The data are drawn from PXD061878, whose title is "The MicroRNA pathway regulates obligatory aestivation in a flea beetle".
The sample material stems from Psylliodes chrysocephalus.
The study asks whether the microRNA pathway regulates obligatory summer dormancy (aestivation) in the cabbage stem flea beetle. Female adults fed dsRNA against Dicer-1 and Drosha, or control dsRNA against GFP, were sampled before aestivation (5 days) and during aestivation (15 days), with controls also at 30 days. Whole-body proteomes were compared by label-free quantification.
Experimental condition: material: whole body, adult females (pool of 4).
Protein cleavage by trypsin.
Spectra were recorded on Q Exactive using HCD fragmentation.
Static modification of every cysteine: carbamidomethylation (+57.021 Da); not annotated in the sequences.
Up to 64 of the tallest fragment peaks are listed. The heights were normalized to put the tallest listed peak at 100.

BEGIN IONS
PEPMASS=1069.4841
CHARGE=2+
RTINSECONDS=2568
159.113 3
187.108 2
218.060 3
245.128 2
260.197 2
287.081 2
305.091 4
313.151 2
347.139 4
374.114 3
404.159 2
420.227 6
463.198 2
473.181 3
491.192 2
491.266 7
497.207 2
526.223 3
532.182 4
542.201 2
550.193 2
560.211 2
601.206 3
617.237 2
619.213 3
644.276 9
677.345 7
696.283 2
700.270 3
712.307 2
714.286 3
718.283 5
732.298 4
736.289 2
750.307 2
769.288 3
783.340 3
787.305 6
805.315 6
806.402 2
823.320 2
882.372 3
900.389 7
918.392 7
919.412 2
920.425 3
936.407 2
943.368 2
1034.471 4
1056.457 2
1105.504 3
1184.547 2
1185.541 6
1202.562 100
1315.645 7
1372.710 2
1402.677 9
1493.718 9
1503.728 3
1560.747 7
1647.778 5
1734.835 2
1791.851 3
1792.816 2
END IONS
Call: SVCGSSGTSIPANNEWACLK
Chance of being right: 0.99
Modified residues: only the fixed ones; Theoretical neutral mass: 2136.9568 Da; Error: -1.5 ppm; Bonds covered: 16 of 19; Protein's organism: Psylliodes chrysocephalus; Observed mass: 2136.954 Da
Assigned peaks: 260.197 (y2), 420.227 (y3), 491.266 (y4), 677.345 (y5), 920.425 (y7), 1034.471 (y8), 1105.504 (y9), 1202.562 (y10), 1315.645 (y11), 1402.677 (y12), 1503.728 (y13), 1560.747 (y14), 1647.778 (y15), 1791.851 (y17), 187.108 (b2), 347.139 (b3), 404.159 (b4), 491.192 (b5), 736.289 (b8), 823.320 (b9), 936.407 (b10), 1184.547 (y10-H2O), 1185.541 (y10-NH3), 473.181 (b5-H2O), 560.211 (b6-H2O), 617.237 (b7-H2O), 718.283 (b8-H2O), 805.315 (b9-H2O), 918.392 (b10-H2O), 159.113 (a2), 463.198 (a5), 218.060 (int(CG)), 287.081 (int(CGS-H2O)), 305.091 (int(CGS)), 526.223 (int(PANNE)), 712.307 (int(PANNEW))